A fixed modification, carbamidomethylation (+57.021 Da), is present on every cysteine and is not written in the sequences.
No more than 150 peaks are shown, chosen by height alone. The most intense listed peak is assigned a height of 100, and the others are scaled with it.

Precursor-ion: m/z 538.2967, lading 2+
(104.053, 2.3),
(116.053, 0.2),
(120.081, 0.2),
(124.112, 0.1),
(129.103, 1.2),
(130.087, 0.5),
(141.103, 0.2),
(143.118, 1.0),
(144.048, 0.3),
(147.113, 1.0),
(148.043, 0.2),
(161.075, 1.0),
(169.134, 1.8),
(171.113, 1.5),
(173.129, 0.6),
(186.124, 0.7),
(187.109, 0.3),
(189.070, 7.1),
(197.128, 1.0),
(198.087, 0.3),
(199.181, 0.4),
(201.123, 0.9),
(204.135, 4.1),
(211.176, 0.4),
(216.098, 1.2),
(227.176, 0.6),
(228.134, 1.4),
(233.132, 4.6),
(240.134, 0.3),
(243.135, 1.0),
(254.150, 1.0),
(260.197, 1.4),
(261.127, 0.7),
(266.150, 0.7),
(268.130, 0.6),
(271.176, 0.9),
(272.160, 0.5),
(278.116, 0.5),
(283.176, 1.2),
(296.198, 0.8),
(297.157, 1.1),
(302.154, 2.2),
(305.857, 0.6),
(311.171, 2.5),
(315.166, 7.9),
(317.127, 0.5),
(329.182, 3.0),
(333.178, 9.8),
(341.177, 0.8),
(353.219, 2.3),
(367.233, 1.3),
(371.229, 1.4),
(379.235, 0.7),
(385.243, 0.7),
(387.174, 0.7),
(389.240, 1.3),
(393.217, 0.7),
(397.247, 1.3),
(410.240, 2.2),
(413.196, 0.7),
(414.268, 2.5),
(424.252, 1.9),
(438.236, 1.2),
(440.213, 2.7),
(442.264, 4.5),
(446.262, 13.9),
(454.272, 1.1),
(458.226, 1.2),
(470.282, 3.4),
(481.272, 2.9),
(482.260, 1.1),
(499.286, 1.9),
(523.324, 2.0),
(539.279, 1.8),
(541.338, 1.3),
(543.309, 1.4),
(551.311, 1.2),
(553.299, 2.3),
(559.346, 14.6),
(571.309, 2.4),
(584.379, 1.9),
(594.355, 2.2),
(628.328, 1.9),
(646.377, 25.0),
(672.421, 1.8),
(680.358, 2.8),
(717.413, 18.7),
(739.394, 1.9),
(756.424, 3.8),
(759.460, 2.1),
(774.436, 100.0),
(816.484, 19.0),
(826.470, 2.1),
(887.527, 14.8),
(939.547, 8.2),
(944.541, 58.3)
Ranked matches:
1. MGLGASLLEGK [99%]
Mods: none | Calculated mass: 1074.5743 Da | Error: +4.2 ppm | Bond coverage: 10 of 10 | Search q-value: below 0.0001 | Precursor neutral mass: 1074.579 Da | Residues the ladder does not order: none
Fragment ions: 104.053 imm(M), 129.103 y1-18, 130.087 y1-17, 143.118 internal GL-28, 147.113 y1, 161.075 a2, 171.113 internal GL, 173.129 internal SL-28, 186.124 y2-18, 187.109 y2-17, 189.070 b2, 198.087 internal GAS-18, 199.181 internal LL-28, 201.123 internal SL, 204.135 y2, 216.098 internal GAS, 227.176 internal LL, 228.134 internal GLG, 243.135 internal LE, 254.150 internal ASL-18, 272.160 internal ASL, 302.154 b3, 315.166 y3-18, 329.182 internal LGAS, 333.178 y3, 385.243 internal ASLL, 446.262 y4, 541.338 y5-18, 559.346 y5, 646.377 y6, 717.413 y7, 756.424 y8-18, 774.436 y8, 887.527 y9, 944.541 y10

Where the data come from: The study covers Homo sapiens and Toxoplasma gondii RH. Recorded for this sample: strain: RH AP2XII-1 mAID / AP2XI-2 mAID; material: infected human foreskin fibroblast cells; genotype: AP2XII-1 and AP2XI-2 conditional double knockdown (auxin-inducible degron); treatment: indole-3-acetic acid (AP2 depletion); time: 48 h; medium: DMEM with 10% fetal bovine serum. Enzyme used for proteolysis: trypsin. Instrument = Q Exactive HF.